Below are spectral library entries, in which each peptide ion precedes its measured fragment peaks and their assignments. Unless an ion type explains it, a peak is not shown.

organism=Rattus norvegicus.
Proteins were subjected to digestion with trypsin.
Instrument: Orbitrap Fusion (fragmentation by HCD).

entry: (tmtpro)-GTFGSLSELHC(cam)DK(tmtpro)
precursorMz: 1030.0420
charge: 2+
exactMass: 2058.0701
mz: [305.214,362.236,451.320,463.283,566.348,610.351,667.373,726.377,754.405,839.491,863.436,867.489,954.524,976.519,1021.036,1083.562,1168.656,1192.599,1196.646,1197.653,1333.706,1608.760]
intensity: [89,24,100,46,28,25,17,72,25,14,90,20,16,36,23,54,16,14,17,19,20,16]
assignment: ["tag ion","b1","y1","b2","y2","b3","b4","y3","b5","a6","y4","b6","b7","y5","prec-H2O++","b8","a9","y7","b9","b9 13C","b10","b12"]
ID confidence: secure, 99%